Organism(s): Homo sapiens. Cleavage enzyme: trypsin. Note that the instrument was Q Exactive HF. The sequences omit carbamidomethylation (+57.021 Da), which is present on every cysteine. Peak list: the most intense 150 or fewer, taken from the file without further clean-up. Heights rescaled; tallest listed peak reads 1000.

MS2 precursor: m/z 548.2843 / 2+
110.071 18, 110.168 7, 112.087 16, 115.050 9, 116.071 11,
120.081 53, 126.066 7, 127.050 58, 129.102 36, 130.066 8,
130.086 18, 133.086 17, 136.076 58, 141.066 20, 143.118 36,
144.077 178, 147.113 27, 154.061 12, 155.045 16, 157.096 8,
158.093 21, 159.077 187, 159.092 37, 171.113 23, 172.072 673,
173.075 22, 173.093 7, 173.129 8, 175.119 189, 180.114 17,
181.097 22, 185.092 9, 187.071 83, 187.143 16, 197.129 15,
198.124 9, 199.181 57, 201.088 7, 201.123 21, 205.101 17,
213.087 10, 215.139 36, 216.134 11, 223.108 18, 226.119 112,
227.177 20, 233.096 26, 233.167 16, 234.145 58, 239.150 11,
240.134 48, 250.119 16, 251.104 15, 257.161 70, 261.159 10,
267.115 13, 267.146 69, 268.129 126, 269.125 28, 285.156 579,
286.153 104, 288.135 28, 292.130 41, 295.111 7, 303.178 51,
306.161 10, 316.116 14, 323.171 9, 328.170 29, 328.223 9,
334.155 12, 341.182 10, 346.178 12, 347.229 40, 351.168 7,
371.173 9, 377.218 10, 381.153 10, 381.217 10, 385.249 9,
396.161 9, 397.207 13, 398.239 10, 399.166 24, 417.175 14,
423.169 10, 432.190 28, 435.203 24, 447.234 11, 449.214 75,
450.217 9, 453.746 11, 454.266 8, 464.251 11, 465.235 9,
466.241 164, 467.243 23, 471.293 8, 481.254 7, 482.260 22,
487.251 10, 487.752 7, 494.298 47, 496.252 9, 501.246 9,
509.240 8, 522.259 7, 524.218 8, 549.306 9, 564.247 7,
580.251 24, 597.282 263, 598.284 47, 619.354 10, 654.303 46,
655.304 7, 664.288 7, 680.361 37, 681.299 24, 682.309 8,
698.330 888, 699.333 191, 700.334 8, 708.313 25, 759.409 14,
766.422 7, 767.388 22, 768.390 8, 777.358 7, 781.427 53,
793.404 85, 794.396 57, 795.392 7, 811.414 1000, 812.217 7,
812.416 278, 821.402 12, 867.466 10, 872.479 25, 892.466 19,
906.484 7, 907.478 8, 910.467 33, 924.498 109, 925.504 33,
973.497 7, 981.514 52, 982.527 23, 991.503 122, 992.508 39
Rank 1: NGLLTMYQR - 99%
Modified residues: none; Formula: C47H78N14O14S; Calculated mass: 1094.5543 Da; Intensity explained: 73%; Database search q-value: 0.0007; Source protein: Laminin subunit beta-3 (LAMB3, Q13751); Position in protein: 690-698; Species: Homo sapiens; Observed mass: 1094.554 Da; Peptide ends: one end was not made by the enzyme; Stretches of unproven order: none
Peak assignments: 112.087 [imm(R-NH3)], 136.076 [imm(Y)], 143.118 [internal GL-CO], 144.077 [a(2)], 154.061 [b(2)-H2O], 155.045 [b(2)-NH3], 158.093 [y(1)-NH3], 171.113 [internal GL], 172.072 [b(2)], 173.075 [b(2) 13C], 175.119 [y(1)], 187.143 [internal LT-CO], 197.129 [internal LT-H2O], 199.181 [internal LL-CO], 205.101 [internal TM-CO], 215.139 [internal LT], 227.177 [internal LL], 233.096 [internal TM], 257.161 [a(3)], 267.115 [internal MY-CO], 267.146 [b(3)-H2O], 268.129 [b(3)-NH3], 285.156 [b(3)], 286.153 [y(2)-NH3], 292.130 [internal YQ], 295.111 [internal MY], 303.178 [y(2)], 328.170 [internal LTM-H2O], 328.223 [internal LLT], 346.178 [internal LTM], 381.217 [b(4)-NH3], 396.161 [internal TMY], 397.207 [y(6)-H2O²⁺], 398.239 [b(4)], 423.169 [internal MYQ], 449.214 [y(3)-NH3], 450.217 [y(3)-NH3 13C], 453.746 [y(7)-H2O²⁺], 466.241 [y(3)], 467.243 [y(3) 13C], 482.260 [b(5)-NH3], 509.240 [internal LTMY], 524.218 [internal TMYQ], 580.251 [y(4)-NH3], 597.282 [y(4)], 598.284 [y(4) 13C], 681.299 [y(5)-NH3], 682.309 [y(5)-NH3 13C], 698.330 [y(5)], 699.333 [y(5) 13C], 700.334 [y(5) 13C2], 811.414 [y(6)], 812.416 [y(6) 13C], 906.484 [y(7)-H2O], 907.478 [y(7)-NH3], 924.498 [y(7)], 925.504 [y(7) 13C], 981.514 [y(8)]